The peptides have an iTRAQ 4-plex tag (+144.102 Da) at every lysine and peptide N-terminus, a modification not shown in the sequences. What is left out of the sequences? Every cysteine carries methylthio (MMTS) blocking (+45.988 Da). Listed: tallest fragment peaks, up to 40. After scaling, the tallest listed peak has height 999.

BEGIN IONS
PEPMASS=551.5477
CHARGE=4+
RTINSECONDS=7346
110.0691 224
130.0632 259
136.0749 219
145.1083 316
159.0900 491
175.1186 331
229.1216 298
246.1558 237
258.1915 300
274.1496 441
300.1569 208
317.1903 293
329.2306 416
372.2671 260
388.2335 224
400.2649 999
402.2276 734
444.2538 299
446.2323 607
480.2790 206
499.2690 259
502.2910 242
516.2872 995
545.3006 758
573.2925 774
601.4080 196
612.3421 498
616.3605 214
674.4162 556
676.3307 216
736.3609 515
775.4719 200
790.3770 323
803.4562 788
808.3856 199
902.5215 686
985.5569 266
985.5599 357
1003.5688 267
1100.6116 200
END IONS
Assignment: KWAEVTPALENMVEAAR
Reliability: very strong, 99%
Alternative assignments: nothing close
Calculated mass: 2202.1711 Da
Precursor error: -4.2 ppm
Bond coverage: 12 of 16
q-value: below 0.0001
Protein's organism: Acidithiobacillus ferrooxidans
Measured neutral mass: 2202.162 Da
Peak identities: tag ion (145.1083); Imm-W (159.0900); y(1) (175.1186); y(2) (246.1558); y(3) (317.1903); b(4) 2+ (402.2276); y(4) (446.2323); b(6) 2+ (502.2910); y(5) (545.3006); b(3) (674.4162); y(6) (676.3307); y(7) (790.3770); b(4) (803.4562); b(5) (902.5215); b(6)-H2O (985.5599); b(6) (1003.5688); b(7) (1100.6116)

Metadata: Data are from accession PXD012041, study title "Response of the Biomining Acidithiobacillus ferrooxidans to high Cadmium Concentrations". Source species: Acidithiobacillus ferrooxidans ATCC 53993. Conditions of this sample: strain: ATCC 53993; material: cells; itraq mix: control (114), adapted to 100 mM CdSO4 (115), 60 min shock in 75 mM CdSO4 (116). Enzyme: trypsin. Mass spectrometer used: TripleTOF 5600.